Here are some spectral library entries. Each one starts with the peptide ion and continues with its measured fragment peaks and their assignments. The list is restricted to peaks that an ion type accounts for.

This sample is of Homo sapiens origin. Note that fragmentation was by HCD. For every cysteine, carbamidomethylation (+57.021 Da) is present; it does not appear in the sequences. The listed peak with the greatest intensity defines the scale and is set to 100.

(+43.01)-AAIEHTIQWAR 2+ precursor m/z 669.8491
101.071 9 "Imm-Q";
102.055 8 "Imm-E";
110.071 33 "Imm-H";
158.092 46 "a2";
175.119 18 "y1";
185.127 5 "int AI";
186.087 82 "b2";
239.114 6 "int HT";
243.133 8 "int IE";
246.156 11 "y2";
249.099 6 "int EH-H2O";
267.109 7 "int EH";
271.176 7 "a3";
299.171 43 "b3";
432.236 14 "y3";
447.241 25 "y7-H2O 2+";
456.245 44 "y7 2+";
511.759 15 "y8-H2O 2+";
520.768 14 "y8 2+";
560.293 21 "y4";
568.306 9 "y9-H2O 2+";
577.308 27 "y9 2+";
612.828 14 "y10 2+";
660.843 22 "precursor-H2O 2+";
661.335 28 "precursor-NH3 2+";
666.322 9 "b6";
673.377 28 "y5";
774.425 62 "y6";
893.468 7 "y7-H2O";
911.484 83 "y7";
1022.512 8 "y8-H2O";
1040.526 100 "y8";
1153.611 25 "y9"
Probability: 99%